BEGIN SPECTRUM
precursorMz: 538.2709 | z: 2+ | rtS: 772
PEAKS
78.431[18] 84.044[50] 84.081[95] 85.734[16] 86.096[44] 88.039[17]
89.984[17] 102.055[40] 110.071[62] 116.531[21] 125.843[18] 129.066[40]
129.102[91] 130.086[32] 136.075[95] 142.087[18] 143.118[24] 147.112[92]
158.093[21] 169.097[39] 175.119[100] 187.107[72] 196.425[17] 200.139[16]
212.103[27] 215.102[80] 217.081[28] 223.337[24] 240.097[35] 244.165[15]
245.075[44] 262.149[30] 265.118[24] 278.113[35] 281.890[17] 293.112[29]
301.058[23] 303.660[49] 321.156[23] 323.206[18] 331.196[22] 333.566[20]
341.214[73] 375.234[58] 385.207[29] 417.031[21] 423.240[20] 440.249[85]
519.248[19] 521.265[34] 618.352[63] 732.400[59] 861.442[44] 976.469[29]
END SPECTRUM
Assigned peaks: y_1 +R = 175.119, y_2 +S = 262.149, y_3 +I = 375.234, y_5 +GK[+58.0055] = 618.352, y_6 +N = 732.400, y_7 +E = 861.442, y_8 +D = 976.469, b_2 +VD = 215.102, y_1-NH3 = 158.093, a_2 = 187.107, imm. E-H2O = 84.044, imm. L/I = 86.096, imm. D = 88.039, imm. E = 102.055
Candidates, best first:
1. VDENGK[+58.0055]ISR | 0.75
Measured neutral mass: 1074.527 Da

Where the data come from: Species in the dataset: Caenorhabditis elegans and Homo sapiens. Proteolysis: trypsin. Instrument: Q Exactive HF; fragmentation: HCD.